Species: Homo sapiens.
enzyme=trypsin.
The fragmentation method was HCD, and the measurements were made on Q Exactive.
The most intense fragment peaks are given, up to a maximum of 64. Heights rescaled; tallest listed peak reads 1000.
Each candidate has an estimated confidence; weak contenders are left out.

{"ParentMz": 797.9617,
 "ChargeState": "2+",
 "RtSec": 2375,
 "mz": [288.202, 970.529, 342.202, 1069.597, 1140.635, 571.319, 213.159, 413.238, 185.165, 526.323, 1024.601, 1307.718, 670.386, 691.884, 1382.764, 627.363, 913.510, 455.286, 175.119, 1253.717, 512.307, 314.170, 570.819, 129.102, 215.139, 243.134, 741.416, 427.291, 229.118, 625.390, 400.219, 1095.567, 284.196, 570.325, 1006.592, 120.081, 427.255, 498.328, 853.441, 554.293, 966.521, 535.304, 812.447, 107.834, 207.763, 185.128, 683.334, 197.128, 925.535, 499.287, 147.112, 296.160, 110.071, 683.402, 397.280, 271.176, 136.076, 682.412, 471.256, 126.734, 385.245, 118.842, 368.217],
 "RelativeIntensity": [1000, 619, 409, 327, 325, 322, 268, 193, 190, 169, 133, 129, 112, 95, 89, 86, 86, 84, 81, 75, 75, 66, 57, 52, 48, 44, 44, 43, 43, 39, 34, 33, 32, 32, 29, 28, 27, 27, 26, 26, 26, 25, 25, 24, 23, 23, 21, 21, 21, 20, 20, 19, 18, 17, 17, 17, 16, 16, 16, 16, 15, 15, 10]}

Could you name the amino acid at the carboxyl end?
Arginine, symbol R.

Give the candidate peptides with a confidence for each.
IVEIAVGDKVPADIR
Chance of being right: 0.99

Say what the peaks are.
175.119 [y1+] | 185.128 [int(IA)] | 185.165 [a2+] | 197.128 [int(VP)] | 213.159 [b2+] | 215.139 [int(EI-CO)] | 229.118 [int(VE)] | 243.134 [int(EI)] | 271.176 [y2-NH3+] | 284.196 [int(IAV)] | 288.202 [y2+] | 296.160 [int(EIA-H2O)] | 314.170 [int(EIA)] | 342.202 [b3+] | 400.219 [int(VGDK)] | 413.238 [int(VEIA)] | 427.291 [a4+] | 455.286 [b4+] | 498.328 [a5+] | 526.323 [b5+] | 535.304 [y10++] | 554.293 [y5-NH3+] | 570.819 [y11++] | 571.319 [y5+] | 625.390 [b6+] | 627.363 [y12++] | 670.386 [y6+] | 682.412 [b7+] | 691.884 [y13++] | 741.416 [y14++] | 913.510 [y8+] | 925.535 [b9+] | 970.529 [y9+] | 1006.592 [b10-H2O+] | 1024.601 [b10+] | 1069.597 [y10+] | 1140.635 [y11+] | 1253.717 [y12+] | 1307.718 [b13+] | 1382.764 [y13+]

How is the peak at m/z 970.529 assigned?
The ion at m/z 970.529 is y9+, corresponding to the last 9 residues (GDKVPADIR), charge 1+.

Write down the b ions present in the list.
b2, b3, b4, b5, b6, b7, b9, b10 and b13.